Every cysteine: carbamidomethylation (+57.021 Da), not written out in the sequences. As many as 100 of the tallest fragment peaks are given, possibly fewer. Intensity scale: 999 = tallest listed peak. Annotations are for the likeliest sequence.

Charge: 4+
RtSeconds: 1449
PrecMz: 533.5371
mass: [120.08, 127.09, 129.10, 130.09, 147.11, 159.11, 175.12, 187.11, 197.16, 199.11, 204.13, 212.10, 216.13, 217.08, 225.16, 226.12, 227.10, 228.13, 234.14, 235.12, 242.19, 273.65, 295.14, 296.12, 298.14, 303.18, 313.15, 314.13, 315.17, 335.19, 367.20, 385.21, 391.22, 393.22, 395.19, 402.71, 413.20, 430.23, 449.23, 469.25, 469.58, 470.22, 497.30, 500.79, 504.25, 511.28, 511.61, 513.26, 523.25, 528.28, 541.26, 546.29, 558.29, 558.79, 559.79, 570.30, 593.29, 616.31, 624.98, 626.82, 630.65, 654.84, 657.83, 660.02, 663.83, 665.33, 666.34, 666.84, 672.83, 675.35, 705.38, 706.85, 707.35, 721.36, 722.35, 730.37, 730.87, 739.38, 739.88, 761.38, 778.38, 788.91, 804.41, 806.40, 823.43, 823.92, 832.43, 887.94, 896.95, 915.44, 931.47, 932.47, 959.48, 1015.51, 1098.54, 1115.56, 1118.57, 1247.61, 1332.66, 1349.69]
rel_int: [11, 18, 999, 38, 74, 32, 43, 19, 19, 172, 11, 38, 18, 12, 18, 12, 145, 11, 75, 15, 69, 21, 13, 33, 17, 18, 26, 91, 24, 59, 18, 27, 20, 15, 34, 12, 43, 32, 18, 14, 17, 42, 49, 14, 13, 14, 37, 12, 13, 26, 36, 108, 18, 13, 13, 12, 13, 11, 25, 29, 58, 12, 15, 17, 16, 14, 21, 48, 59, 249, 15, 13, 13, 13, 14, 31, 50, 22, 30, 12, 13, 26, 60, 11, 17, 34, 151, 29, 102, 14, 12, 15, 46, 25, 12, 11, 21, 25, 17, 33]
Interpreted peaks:
- 147.11: y1 +K
- 234.14: y2 +S
- 335.19: y3 +T
- 449.23: y4 +N
- 546.29: y5 +P
- 273.65: y5++
- 761.38: y7 +TN
- 959.48: y9 +PT
- 558.29: y10++ +R
- 626.82: y11++ +H
- 1349.69: y12 +P
- 675.35: y12++
- 739.38: y13++ +Q
- 788.91: y14++ +V
- 832.43: y15++ +S
- 896.95: y16++ +E
- 630.65: y17+++ +P
- 242.19: b2 +IK
- 129.10: y1-H2O
- 130.09: y1-NH3
- 216.13: y2-H2O
- 528.28: y5-H2O
- 1332.66: y12-NH3
- 666.34: y12-H2O++
- 666.84: y12-NH3++
- 730.37: y13-H2O++
- 730.87: y13-NH3++
- 823.43: y15-H2O++
- 823.92: y15-NH3++
- 887.94: y16-H2O++
- 225.16: b2-NH3
- 295.14: internal TNP-H2O
- 296.12: internal PES-H2O
- 313.15: internal TNP
- 314.13: internal PES
- 315.17: internal SVQ
- 391.22: internal PHR
- 413.20: internal PESV
- 541.26: internal PESVQ
- 739.88: y13++ iso1
Peptide matches:
1. IKPESVQPHRPTTNPNTSK 99%
Mods: none
Formula: C91H151N29O30
Error: +0.5 ppm
Backbone bonds with an ion: 15 of 18
Protein: Cysteine and glycine-rich protein 2 (CSRP2, Q16527)
Residues the ladder does not order: I1-K2, P11-T12, T13-N14

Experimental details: The specimen is from Homo sapiens. Sample details: clinical group: histologically normal; time: fetal; material: liver; extract: basic reversed-phase peptide fractionation; method: basic reversed-phase fractionation, LTQ Orbitrap Elite; fraction: 31. Fragmented using HCD.